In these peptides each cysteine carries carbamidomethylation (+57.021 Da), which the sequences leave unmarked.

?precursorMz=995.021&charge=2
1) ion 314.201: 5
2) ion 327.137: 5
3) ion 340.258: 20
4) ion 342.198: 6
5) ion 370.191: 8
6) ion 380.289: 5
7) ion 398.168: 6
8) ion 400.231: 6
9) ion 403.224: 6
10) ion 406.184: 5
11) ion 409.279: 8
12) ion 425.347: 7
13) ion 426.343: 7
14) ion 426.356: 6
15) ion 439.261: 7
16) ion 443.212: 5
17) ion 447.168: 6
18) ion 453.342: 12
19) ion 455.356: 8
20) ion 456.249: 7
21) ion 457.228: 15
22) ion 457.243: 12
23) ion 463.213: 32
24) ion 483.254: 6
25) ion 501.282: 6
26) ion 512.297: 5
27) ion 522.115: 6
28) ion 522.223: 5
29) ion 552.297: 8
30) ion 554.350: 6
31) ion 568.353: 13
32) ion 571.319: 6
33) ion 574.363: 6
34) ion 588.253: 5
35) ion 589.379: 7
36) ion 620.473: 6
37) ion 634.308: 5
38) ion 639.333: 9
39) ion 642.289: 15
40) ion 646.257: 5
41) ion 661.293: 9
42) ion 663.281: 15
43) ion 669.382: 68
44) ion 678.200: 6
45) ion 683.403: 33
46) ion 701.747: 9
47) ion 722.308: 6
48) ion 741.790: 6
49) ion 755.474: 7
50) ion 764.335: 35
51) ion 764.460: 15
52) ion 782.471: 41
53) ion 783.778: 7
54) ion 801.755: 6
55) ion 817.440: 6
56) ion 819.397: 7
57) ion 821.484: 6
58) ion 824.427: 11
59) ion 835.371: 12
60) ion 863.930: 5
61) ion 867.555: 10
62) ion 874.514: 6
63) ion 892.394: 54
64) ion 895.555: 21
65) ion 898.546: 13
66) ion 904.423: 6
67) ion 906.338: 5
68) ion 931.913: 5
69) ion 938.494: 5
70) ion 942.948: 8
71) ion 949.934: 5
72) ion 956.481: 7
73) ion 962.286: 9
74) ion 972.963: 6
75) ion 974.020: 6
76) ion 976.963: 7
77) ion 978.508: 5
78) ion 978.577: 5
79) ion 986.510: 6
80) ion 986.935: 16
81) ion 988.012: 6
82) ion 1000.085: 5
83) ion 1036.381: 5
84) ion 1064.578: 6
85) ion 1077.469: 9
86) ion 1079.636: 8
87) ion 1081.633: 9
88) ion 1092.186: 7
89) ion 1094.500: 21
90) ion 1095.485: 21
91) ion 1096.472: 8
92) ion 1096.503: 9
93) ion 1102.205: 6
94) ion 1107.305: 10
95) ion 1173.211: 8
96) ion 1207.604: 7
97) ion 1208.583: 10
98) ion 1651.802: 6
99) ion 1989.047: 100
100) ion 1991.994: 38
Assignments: b3 at 340.258, y3 at 406.184, a4 at 425.347, internal-IDDV at 443.212, b4 at 453.342, internal-LIDD at 457.228, y4 at 463.213, y6-17 at 646.257, y6 at 663.281, b6 at 683.403, y7 at 764.335, b7-18 at 764.460, b7 at 782.471, y8 at 835.371, a8 at 867.555, y9 at 892.394, b8 at 895.555, y18^2 at 938.494, b9-18 at 978.577, prec-17^2 at 986.510, y11-17 at 1077.469, b10-18 at 1079.636, y11 at 1094.500
Suggested sequence: ILLIDDVLTTGATAEGCAR
Conf.: 99%
Lower-ranked matches: none in contention
Mods: only the fixed ones
Calculated mass: 1988.0248 Da
Matched intensity: 34%
From protein: Amidophosphoribosyltransferase family protein (CCNA_00873, A0A0H3C5S9)
Position in protein: 221-239
Taxon: Caulobacter vibrioides
Neutral mass: 1988.027 Da
Order not fixed by the main ion series: A14-E15, C17-R19

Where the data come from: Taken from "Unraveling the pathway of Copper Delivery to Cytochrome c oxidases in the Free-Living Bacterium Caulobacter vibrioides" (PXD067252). Material from Caulobacter vibrioides NA1000 was analysed. Experimental condition: strain: NA1000; material: whole cells. Cleaved with trypsin. Source instrument: timsTOF Pro.